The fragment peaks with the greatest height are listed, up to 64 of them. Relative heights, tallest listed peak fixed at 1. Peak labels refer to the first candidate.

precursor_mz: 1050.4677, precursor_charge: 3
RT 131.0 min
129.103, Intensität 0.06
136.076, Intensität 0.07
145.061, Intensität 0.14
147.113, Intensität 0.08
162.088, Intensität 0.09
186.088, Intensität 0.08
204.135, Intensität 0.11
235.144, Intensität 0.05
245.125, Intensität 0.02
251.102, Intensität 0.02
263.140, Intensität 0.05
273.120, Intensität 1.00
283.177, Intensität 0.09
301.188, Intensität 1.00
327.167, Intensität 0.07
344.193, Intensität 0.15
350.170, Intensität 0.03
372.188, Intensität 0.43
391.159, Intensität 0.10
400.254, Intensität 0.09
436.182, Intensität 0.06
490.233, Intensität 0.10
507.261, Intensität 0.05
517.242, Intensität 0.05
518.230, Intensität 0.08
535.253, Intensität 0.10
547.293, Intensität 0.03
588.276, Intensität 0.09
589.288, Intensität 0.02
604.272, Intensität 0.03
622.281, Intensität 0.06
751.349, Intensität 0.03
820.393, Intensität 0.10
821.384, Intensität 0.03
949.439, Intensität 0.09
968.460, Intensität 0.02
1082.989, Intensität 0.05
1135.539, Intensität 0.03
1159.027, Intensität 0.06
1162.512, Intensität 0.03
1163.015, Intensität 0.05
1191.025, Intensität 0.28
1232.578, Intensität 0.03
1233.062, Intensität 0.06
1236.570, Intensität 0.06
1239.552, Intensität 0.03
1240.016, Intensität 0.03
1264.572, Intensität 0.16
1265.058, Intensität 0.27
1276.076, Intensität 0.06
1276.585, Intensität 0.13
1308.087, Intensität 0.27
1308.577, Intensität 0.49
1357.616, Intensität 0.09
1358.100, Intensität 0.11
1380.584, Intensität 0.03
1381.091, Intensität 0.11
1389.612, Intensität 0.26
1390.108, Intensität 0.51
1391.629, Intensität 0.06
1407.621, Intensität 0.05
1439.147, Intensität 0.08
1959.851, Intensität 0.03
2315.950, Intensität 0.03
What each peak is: y1-H2O = 129.103, Y immonium = 136.076, b2 = 145.061, y1 = 147.113, internal GQ = 186.088, y2 = 204.135, internal VY-CO = 235.144, a3 = 245.125, internal YS = 251.102, internal VY = 263.140, b3 = 273.120, y3-H2O = 283.177, y3 = 301.188, a4 = 344.193, internal VYS = 350.170, b4 = 372.188, y4 = 400.254, a5 = 507.261, b5-H2O = 517.242, b5-NH3 = 518.230, b5 = 535.253, y5 = 547.293, b6-H2O = 604.272, b6 = 622.281, b7-H2O = 751.349, y8 = 820.393, y9 = 949.439, y11 = 1135.539, y23-CH4SO++ = 1159.027, y22++ = 1162.512, y22++ 13C = 1163.015, y23++ = 1191.025, y12 = 1236.570, y24++ = 1264.572, y25-CH4SO++ = 1276.076, y25-CH4SO++ 13C = 1276.585, y25++ = 1308.087, y25++ 13C = 1308.577, y26-CH4SO++ = 1357.616, y26-H2O++ = 1380.584, y26-NH3++ = 1381.091, y26++ = 1389.612, y26++ 13C = 1390.108, y27++ = 1439.147
Potential peptides:
  SGQVYSFGC(cam)NDEGALGRDTSVEGSEM(ox)VPGK: secure, 99%
Modified residues: carbamidomethylation on C9 and oxidation on M26
Chemical formula: C129H201N37O51S2
Theoretical neutral mass: 3148.3714 Da
Precursor mass error: +3.1 ppm
Cleavages seen: 16 of 29
Protein: Regulator of chromosome condensation (RCC1, P18754)
Location: 85-114
Protein's organism: Homo sapiens
Precursor neutral mass: 3148.381 Da

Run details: The sample originates from Homo sapiens. Experimental condition: strain: HEK293T; material: cells; method: Q Exactive, data-dependent MS/MS. The protease used was trypsin. Fragmentation = HCD.